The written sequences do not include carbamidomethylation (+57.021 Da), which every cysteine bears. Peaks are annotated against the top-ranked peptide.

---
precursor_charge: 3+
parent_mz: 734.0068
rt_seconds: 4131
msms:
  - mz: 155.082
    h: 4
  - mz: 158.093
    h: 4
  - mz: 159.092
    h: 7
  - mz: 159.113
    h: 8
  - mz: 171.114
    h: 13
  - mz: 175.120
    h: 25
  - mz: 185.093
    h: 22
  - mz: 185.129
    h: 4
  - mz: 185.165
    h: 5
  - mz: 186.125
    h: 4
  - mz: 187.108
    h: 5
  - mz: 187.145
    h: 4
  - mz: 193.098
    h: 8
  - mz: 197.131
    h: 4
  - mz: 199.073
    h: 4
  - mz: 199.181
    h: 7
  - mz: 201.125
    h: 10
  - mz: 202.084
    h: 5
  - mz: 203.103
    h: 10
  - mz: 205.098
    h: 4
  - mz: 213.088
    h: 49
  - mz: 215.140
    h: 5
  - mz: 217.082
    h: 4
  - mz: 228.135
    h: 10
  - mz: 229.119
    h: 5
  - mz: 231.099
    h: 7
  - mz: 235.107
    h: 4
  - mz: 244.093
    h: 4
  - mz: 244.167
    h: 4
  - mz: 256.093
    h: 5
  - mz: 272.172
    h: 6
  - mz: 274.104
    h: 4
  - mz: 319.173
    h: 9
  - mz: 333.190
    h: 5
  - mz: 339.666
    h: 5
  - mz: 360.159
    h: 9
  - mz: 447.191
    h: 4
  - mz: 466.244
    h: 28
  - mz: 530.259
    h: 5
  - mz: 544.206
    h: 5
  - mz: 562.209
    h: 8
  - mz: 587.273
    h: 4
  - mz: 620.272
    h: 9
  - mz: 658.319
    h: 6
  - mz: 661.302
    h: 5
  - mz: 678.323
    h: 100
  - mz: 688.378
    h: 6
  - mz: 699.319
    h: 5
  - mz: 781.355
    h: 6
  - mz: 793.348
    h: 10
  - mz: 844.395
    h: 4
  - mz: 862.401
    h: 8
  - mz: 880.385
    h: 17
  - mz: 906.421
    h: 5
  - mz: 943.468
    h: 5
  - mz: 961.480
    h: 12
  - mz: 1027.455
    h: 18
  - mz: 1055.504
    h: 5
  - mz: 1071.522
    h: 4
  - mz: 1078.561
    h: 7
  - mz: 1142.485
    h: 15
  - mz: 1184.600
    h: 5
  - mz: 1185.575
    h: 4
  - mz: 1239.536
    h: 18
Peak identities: 158.09 = y1-NH3; 175.12 = y1; 185.09 = int(PD-CO); 186.13 = int(GK); 197.13 = int(VP); 199.07 = int(SE-H2O); 205.10 = int(FG); 213.09 = int(PD); 217.08 = int(SE); 235.11 = int(FS); 256.09 = b3-H2O; 274.10 = b3; 339.67 = y5++; 360.16 = int(PDF); 447.19 = int(PDFS); 466.24 = y3; 530.26 = b6; 620.27 = y10++; 658.32 = b7; 661.30 = y5-NH3; 678.32 = y5; 793.35 = y6; 844.40 = b9-H2O; 880.39 = y7; 943.47 = b10-H2O; 961.48 = b10; 1027.46 = y8; 1142.49 = y9; 1239.54 = y10
Assignment: GSEAGKQFGVPDFSDPDYQR - 0.99
Modifications: none
Elemental formula: C96H138N26O34
Monoisotopic mass: 2198.9869 Da
Matched intensity: 65%
Order not shown by the fragments: G1-E3, A4-K6, F8-V10, P16-D17, Y18-Q19

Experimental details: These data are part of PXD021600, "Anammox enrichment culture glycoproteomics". Organisms in this study: Candidatus Kuenenia stuttgartensis and Candidatus Brocadia sapporoensis. Experimental condition: material: enrichment culture biomass. Digested with trypsin. Spectra were acquired by HCD fragmentation; the instrument was Q Exactive.